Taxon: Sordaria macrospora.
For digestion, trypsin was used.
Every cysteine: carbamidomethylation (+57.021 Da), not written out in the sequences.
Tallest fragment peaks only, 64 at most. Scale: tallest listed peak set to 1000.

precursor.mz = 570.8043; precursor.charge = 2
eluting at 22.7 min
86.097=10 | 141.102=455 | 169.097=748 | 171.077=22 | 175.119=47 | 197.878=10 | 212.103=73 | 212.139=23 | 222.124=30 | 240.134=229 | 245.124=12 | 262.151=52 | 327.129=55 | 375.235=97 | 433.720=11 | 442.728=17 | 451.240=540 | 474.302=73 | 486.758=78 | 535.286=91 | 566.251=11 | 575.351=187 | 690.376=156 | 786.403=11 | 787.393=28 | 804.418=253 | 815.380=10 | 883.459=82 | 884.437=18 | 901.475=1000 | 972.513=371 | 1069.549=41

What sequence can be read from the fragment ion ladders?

The precursor sits at m/z 570.8043 with charge 2+, so the neutral mass is 1139.594 Da.

y-ion ladder, read starting at the C-terminus, from H2O plus a proton (19.018):
y1 175.119: +156.101 = R
y2 262.151: +87.032 = S
y3 375.235: +113.084 = L/I
y4 474.302: +99.067 = V
y5 575.351: +101.049 = T
y6 690.376: +115.025 = D
y7 804.418: +114.042 = N
y8 901.475: +97.057 = P
y9 972.513: +71.038 = A
y10 1069.549: +97.036 = P
Delta (MH+ - last y): 71.05 = A

The b ions, taken from the N-terminus, build up from a proton (1.007):
b2 169.097: +168.090 = maybe A + P; order not shown
b3 240.134: +71.037 = A
b? 566.251: +326.117 = a gap consistent with Y + Y

Calculated mass 1139.593 Da; matched peptide APAPNDTVLSR. The mass differences alone cannot distinguish L from I.

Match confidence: very high, 99%
Annotated peaks: y1 = 175.119, y2 = 262.151, y3 = 375.235, y4 = 474.302, y5 = 575.351, y6 = 690.376, y7 = 804.418, y8 = 901.475, y8(2+) = 451.240, y9 = 972.513, y9(2+) = 486.758, y10 = 1069.549, y10(2+) = 535.286, b2 = 169.097, b3 = 240.134, b6 = 566.251, y2-NH3 = 245.124, y7-H2O = 786.403, y7-NH3 = 787.393, y8-H2O = 883.459, y8-NH3 = 884.437, y8-NH3(2+) = 442.728, b3-H2O = 222.124, a2 = 141.102, a3 = 212.139, int(PN) = 212.103, int(PND) = 327.129, imm L/I = 86.097